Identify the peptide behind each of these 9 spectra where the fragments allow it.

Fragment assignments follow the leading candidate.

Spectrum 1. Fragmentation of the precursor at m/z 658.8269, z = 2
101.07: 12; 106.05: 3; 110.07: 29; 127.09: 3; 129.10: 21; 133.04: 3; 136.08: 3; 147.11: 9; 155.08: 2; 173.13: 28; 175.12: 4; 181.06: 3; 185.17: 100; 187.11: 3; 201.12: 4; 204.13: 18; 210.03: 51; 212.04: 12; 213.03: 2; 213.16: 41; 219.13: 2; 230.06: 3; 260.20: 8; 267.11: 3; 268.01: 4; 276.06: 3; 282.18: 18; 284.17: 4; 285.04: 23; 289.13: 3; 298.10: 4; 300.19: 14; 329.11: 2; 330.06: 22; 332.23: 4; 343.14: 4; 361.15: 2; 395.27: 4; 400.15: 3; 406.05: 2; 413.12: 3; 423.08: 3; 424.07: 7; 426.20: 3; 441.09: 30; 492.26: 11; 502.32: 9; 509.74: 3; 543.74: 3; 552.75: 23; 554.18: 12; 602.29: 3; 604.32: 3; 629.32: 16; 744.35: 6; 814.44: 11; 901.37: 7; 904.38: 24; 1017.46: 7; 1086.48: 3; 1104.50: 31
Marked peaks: 147.11 [y1 +K] | 204.13 [y2 +G] | 332.23 [y3 +K] | 492.26 [y4 +C(cam)] | 629.32 [y5 +H] | 744.35 [y6 +D] | 1017.46 [y8 +VC(pam)] | 1104.50 [y9 +S] | 552.75 [y9++] | 602.29 [y10++ +V] | 213.16 [b2 +LV] | 300.19 [b3 +S] | 129.10 [y1-H2O] | 187.11 [y2-NH3] | 901.37 [y7-NH3] | 1086.48 [y9-H2O] | 543.74 [y9-H2O++] | 282.18 [b3-H2O] | 185.17 [a2] | 289.13 [internal C(cam)K] | 298.10 [internal HC(cam)] | 343.14 [internal SVC(pam)-H2O] | 361.15 [internal SVC(pam)] | 110.07 [immonium H] | 133.04 [immonium C(cam)]
Best hit: LVSVC(pam)DHC(cam)KGK, 75%

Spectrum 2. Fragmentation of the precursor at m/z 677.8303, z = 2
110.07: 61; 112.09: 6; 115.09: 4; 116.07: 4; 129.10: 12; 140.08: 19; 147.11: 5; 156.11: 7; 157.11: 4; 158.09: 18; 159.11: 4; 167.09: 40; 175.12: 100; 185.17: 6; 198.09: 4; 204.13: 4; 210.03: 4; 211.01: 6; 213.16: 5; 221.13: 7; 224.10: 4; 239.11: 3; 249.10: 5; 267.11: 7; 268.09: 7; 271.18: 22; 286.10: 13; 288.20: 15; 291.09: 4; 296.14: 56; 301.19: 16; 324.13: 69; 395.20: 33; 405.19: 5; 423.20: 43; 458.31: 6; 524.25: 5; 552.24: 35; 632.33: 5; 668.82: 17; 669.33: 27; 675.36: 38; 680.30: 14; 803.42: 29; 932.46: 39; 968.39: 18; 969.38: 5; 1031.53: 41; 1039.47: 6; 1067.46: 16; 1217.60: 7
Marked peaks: 175.12 [y1 +R] | 288.20 [y2 +L] | 458.31 [y4 +AV] | 675.36 [y6 +GC(cam)] | 803.42 [y7 +Q] | 932.46 [y8 +E] | 1031.53 [y9 +V] | 1217.60 [y10 +E(cam)] | 324.13 [b2 +HE(cam)] | 423.20 [b3 +V] | 552.24 [b4 +E] | 680.30 [b5 +Q] | 968.39 [b8 +GC(cam)A] | 1067.46 [b9 +V] | 157.11 [y1-H2O] | 158.09 [y1-NH3] | 271.18 [y2-NH3] | 405.19 [b3-H2O] | 296.14 [a2] | 395.20 [a3] | 524.25 [a4] | 1039.47 [a9] | 668.82 [parent-H2O++] | 185.17 [internal VL-CO] | 213.16 [internal VL] | 110.07 [immonium H] | 112.09 [immonium R-NH3] | 669.33 [parent-H2O++ isotope]
Best hit: HE(cam)VEQGC(cam)AVLR, 70%

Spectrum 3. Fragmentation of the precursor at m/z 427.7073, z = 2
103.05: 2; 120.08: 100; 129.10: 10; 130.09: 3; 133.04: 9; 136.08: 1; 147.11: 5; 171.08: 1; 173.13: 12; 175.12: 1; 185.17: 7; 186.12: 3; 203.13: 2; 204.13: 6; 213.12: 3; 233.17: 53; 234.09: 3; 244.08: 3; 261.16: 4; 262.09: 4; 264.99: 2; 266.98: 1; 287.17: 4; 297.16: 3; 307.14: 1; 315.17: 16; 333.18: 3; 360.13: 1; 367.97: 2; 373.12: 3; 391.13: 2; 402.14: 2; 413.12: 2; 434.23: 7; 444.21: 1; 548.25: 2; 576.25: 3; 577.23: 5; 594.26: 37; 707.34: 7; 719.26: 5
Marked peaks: 147.11 [y1 +K] | 204.13 [y2 +G] | 333.18 [y3 +T(fo)] | 434.23 [y4 +T] | 594.26 [y5 +C(cam)] | 707.34 [y6 +I] | 261.16 [b2 +FI] | 129.10 [y1-H2O] | 130.09 [y1-NH3] | 186.12 [y2-H2O] | 315.17 [y3-H2O] | 576.25 [y5-H2O] | 577.23 [y5-NH3] | 233.17 [a2] | 234.09 [internal C(cam)T-CO] | 244.08 [internal C(cam)T-H2O] | 262.09 [internal C(cam)T] | 373.12 [internal C(cam)TT(fo)-H2O] | 391.13 [internal C(cam)TT(fo)] | 120.08 [immonium F] | 133.04 [immonium C(cam)]
Best hit: FIC(cam)TT(fo)GK, 85%; FIC(cam)T(fo)TGK, 5%
These differ only in where the modification sits.

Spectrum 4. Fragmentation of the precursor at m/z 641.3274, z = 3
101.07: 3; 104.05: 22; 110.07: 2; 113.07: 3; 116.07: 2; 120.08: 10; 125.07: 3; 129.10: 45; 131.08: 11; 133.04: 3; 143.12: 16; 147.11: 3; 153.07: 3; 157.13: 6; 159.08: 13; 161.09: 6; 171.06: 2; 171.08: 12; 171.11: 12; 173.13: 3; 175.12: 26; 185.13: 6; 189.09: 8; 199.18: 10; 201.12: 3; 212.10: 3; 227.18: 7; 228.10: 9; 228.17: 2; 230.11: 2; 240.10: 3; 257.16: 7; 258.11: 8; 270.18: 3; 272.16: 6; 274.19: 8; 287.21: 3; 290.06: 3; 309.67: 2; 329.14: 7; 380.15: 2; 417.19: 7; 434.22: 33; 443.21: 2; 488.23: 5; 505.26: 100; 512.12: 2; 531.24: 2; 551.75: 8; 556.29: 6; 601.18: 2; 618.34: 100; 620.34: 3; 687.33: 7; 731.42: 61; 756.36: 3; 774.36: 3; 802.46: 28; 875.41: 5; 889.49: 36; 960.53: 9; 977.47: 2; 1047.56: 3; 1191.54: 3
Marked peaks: 175.12 [y1 +R] | 274.19 [y2 +V] | 434.22 [y3 +C(cam)] | 505.26 [y4 +A] | 618.34 [y5 +L] | 309.67 [y5++] | 731.42 [y6 +L] | 802.46 [y7 +A] | 889.49 [y8 +S] | 960.53 [y9 +A] | 1047.56 [y10 +S] | 171.11 [b2 +LG] | 270.18 [b3 +V] | 774.36 [b7] | 875.41 [b8 +T] | 1191.54 [b12] | 257.16 [y2-NH3] | 417.19 [y3-NH3] | 488.23 [y4-NH3] | 687.33 [b6-H2O] | 756.36 [b7-H2O] | 551.75 [b11-H2O++] | 143.12 [a2] | 131.08 [internal SA-CO] | 153.07 [internal S(-h2o)T-H2O] | 157.13 [internal AL-CO] | 159.08 [internal SA] | 161.09 [internal TS-CO] | 171.08 [internal S(-h2o)T] | 185.13 [internal AL] | 189.09 [internal TS] | 199.18 [internal LL-CO] | 212.10 [internal ASA-H2O] | 227.18 [internal LL] | 228.17 [internal VK] | 230.11 [internal ASA] | 240.10 [internal S(-h2o)TS-H2O] | 258.11 [internal S(-h2o)TS] | 272.16 [internal SAL] | 329.14 [internal S(-h2o)TSA] | 104.05 [immonium M] | 133.04 [immonium C(cam)]
Best hit: LGVKC(cam)M(ox)S(-h2o)TSASALLAC(cam)VR, 35%

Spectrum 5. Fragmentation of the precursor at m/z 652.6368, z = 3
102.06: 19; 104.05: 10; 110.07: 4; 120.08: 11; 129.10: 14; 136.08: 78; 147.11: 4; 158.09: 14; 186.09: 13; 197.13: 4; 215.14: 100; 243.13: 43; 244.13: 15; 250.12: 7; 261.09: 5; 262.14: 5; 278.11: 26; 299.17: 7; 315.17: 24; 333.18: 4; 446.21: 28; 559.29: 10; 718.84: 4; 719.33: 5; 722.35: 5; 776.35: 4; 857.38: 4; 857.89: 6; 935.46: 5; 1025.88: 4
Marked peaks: -
Best hit: no reliable match

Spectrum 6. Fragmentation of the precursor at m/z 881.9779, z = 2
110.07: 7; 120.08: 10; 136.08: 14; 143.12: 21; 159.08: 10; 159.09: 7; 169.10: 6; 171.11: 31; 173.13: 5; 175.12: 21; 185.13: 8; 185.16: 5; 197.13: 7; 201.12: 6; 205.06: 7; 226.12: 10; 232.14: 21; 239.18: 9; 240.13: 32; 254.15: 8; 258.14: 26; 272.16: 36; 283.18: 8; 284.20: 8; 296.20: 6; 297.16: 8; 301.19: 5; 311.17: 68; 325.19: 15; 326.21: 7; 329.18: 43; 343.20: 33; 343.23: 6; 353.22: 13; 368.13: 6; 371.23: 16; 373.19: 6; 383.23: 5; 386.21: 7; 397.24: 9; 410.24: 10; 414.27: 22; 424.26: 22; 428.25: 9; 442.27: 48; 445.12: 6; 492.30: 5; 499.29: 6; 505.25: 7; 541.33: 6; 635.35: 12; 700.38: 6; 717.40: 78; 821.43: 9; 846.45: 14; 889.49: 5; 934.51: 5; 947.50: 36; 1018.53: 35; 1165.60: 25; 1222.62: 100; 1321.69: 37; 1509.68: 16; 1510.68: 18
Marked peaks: 175.12 [y1 +R] | 232.14 [y2 +G] | 492.30 [y4 +FL] | 717.40 [y6 +PQ] | 846.45 [y7 +E] | 947.50 [y8 +T] | 1018.53 [y9 +A] | 1165.60 [y10 +F] | 1222.62 [y11 +G] | 1321.69 [y12 +V] | 171.11 [b2 +AV] | 258.14 [b3 +S] | 329.18 [b4 +A] | 442.27 [b5 +L] | 541.33 [b6 +V] | 700.38 [y6-NH3] | 240.13 [b3-H2O] | 311.17 [b4-H2O] | 424.26 [b5-H2O] | 143.12 [a2] | 301.19 [a4] | 414.27 [a5] | 159.08 [internal SA] | 185.13 [internal AL] | 226.12 [internal PQ] | 254.15 [internal SAL-H2O] | 272.16 [internal SAL] | 284.20 [internal ALV] | 371.23 [internal VSAL] | 373.19 [internal PQF] | 120.08 [immonium F]
Best hit: AVSALVGFATEPQFLGR, 99%

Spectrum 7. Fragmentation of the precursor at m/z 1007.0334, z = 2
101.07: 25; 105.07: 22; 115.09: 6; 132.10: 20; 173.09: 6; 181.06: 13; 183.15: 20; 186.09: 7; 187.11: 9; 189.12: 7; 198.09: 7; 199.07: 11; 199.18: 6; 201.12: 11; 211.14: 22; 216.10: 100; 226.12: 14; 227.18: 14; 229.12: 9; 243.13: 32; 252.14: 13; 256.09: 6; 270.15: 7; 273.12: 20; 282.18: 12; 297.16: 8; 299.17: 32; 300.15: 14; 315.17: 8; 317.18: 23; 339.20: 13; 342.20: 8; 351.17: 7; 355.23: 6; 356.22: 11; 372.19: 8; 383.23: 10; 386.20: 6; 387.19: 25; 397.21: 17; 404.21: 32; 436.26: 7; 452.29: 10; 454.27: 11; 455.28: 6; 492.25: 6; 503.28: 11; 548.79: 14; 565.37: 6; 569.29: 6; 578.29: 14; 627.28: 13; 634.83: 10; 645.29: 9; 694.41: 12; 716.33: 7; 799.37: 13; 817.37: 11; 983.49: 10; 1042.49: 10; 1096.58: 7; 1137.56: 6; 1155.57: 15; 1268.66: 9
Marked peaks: 132.10 [y1 +L] | 189.12 [y2 +G] | 317.18 [y3 +Q] | 404.21 [y4 +S] | 503.28 [y5 +V] | 173.09 [b2 +AT] | 270.15 [b3 +P] | 383.23 [b4 +L] | 454.27 [b5 +A] | 716.33 [b7 +DM(ox)] | 817.37 [b8 +T] | 1042.49 [b10 +PQ] | 1155.57 [b11 +L] | 1268.66 [b12 +L] | 299.17 [y3-H2O] | 300.15 [y3-NH3] | 386.20 [y4-H2O] | 387.19 [y4-NH3] | 252.14 [b3-H2O] | 436.26 [b5-H2O] | 799.37 [b8-H2O] | 1137.56 [b11-H2O] | 355.23 [a4] | 273.12 [internal SQG] | 282.18 [internal PLA] | 297.16 [internal VSQ-H2O] | 315.17 [internal VSQ] | 339.20 [internal PQL] | 342.20 [internal LEV] | 356.22 [internal LLE] | 372.19 [internal VSQG] | 397.21 [internal PLAD] | 452.29 [internal PQLL] | 565.37 [internal PQLLL] | 645.29 [internal PLADM(ox)T] | 694.41 [internal PQLLLE] | 101.07 [immonium Q]
Best hit: ATPLADM(ox)TPQLLLEVSQGL, 99%

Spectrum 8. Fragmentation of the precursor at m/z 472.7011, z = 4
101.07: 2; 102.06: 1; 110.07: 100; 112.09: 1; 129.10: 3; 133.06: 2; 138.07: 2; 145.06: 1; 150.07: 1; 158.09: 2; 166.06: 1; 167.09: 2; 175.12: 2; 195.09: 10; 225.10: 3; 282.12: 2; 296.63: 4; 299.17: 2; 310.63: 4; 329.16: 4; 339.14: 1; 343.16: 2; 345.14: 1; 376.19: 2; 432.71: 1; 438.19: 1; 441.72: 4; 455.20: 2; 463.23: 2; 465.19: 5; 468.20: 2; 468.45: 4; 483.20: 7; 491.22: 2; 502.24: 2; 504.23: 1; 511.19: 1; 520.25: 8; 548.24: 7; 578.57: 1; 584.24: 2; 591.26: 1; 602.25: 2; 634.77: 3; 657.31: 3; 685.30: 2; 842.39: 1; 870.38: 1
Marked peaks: 175.12 [y1 +R] | 376.19 [y4 +GSG] | 491.22 [y5 +S(fo)] | 548.24 [y6 +G] | 685.30 [y7 +H] | 343.16 [y7++] | 870.38 [y9 +GQ] | 504.23 [y10++ +H] | 591.26 [y12++ +SS] | 634.77 [y13++ +S] | 584.24 [y19+++] | 195.09 [b2 +HG] | 282.12 [b3 +S] | 339.14 [b4 +G] | 483.20 [b6 +SG] | 310.63 [b7++ +H] | 602.25 [b13++] | 158.09 [y1-NH3] | 465.19 [b6-H2O] | 345.14 [b8-H2O++] | 167.09 [a2] | 455.20 [a6] | 468.20 [parent-H2O++++] | 468.45 [parent-NH3++++] | 145.06 [internal GS] | 225.10 [internal HS] | 101.07 [immonium Q] | 110.07 [immonium H] | 112.09 [immonium R-NH3]
Best hit: HGSGSGHSSSHGQHGS(fo)GSGR, 55%; HGSGSGHSSS(fo)HGQHGSGSGR, 10%; HGSGSGHSS(fo)SHGQHGSGSGR, 10%; HGSGSGHSSSHGQHGSGS(fo)GR, 5%
These differ only in where the modification sits.

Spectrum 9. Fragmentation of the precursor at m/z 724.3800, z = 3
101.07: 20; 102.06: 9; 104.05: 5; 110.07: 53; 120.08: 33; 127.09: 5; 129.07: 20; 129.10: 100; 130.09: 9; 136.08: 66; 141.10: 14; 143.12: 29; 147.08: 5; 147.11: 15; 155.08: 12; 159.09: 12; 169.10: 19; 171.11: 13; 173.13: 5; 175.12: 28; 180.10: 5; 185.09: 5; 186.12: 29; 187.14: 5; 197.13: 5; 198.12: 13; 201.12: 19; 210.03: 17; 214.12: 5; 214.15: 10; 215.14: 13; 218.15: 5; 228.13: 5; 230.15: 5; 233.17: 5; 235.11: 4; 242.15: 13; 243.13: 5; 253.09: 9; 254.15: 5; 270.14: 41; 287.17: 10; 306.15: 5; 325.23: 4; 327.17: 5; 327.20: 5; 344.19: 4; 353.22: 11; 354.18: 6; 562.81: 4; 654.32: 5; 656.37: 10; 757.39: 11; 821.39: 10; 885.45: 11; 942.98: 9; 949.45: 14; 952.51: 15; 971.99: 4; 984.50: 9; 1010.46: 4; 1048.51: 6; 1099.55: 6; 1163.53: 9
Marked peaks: 175.12 [y1 +R] | 821.39 [y7] | 949.45 [y8 +Q] | 1048.51 [y9 +V] | 1163.53 [y10 +D] | 942.98 [y17++] | 287.17 [b2 +TK(cam)] | 344.19 [b3 +G] | 757.39 [y7-CH4SO] | 885.45 [y8-CH4SO] | 1099.55 [y10-CH4SO] | 270.14 [b2-NH3] | 327.17 [b3-NH3] | 101.07 [immonium Q] | 104.05 [immonium M] | 110.07 [immonium H]
Best hit: TK(cam)GLSILTHDVQSQLNM(ox)GR, 35%

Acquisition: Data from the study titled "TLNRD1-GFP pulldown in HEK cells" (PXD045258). Organism: Homo sapiens. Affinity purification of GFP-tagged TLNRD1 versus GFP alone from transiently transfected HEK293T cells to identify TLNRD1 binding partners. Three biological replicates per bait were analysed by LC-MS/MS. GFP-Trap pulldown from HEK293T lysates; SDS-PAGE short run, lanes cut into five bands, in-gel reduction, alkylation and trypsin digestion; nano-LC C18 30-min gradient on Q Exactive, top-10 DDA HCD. Sample details: strain: HEK293T; material: cell lysate; genotype: transient expression of GFP-TLNRD1; treatment: GFP-TLNRD1 bait; medium: DMEM with 10% fetal bovine serum; extract: GFP-Trap pulldown. The protease here was trypsin. Data were collected with HCD fragmentation on Orbitrap Fusion Lumos.